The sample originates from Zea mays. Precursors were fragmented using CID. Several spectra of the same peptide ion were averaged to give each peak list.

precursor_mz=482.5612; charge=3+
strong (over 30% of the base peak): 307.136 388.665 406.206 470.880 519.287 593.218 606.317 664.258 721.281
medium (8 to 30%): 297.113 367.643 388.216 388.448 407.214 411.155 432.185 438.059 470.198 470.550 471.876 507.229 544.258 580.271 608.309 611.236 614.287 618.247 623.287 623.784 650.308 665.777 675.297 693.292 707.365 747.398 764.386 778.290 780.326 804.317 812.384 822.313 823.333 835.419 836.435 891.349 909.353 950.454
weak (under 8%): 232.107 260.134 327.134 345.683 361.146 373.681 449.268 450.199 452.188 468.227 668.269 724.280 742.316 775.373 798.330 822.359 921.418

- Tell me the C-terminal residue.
  K, lysine.

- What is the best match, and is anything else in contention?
  EASAHDAGTSIVC(cam)K (confidence 99%)

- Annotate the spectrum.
  307.136 -> y2, 406.206 -> y3, 519.287 -> y4, 606.317 -> y5, 707.365 -> y6, 764.386 -> y7, 835.419 -> y8, 950.454 -> y9, 544.258 -> y10^2+, 623.287 -> y12^2+, 611.236 -> b6, 614.287 -> y12-H2O^2+, 593.218 -> b6-H2O, 297.113 -> b6-H2O^2+, 664.258 -> b7-H2O, 721.281 -> b8-H2O, 361.146 -> b8-H2O^2+, 822.313 -> b9-H2O, 909.353 -> b10-H2O, 411.155 -> int SAHD, 407.214 -> y3 13C, 836.435 -> y8 13C